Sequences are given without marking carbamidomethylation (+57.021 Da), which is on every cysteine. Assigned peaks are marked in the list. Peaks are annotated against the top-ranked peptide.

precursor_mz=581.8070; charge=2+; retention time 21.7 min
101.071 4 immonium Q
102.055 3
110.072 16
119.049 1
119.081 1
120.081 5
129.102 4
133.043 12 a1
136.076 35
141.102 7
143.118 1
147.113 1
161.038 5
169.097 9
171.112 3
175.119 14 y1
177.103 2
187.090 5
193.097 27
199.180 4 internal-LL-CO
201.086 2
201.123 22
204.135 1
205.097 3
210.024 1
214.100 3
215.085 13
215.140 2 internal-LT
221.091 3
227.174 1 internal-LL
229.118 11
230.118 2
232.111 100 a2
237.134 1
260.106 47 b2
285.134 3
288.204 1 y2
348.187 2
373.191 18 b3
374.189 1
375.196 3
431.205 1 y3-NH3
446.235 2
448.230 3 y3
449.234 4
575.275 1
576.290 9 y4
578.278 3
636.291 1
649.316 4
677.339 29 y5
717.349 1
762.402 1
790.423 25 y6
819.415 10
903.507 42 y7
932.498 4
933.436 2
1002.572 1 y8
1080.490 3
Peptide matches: {"CVLLTQCLR": 0.99}
Modifications: only the fixed ones | Source protein: Talin rod domain-containing protein 1 (TLNRD1, Q9H1K6) | Protein positions: 299-307 | Measured neutral mass: 1161.599 Da | Residues the ladder does not order: none

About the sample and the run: The sample was taken from Homo sapiens. Experimental condition: strain: HEK293T; material: cell lysate; genotype: transient expression of GFP-TLNRD1; treatment: GFP-TLNRD1 bait; medium: DMEM with 10% fetal bovine serum; extract: GFP-Trap pulldown. enzyme=trypsin. How were the spectra acquired? On Orbitrap Fusion Lumos, using HCD.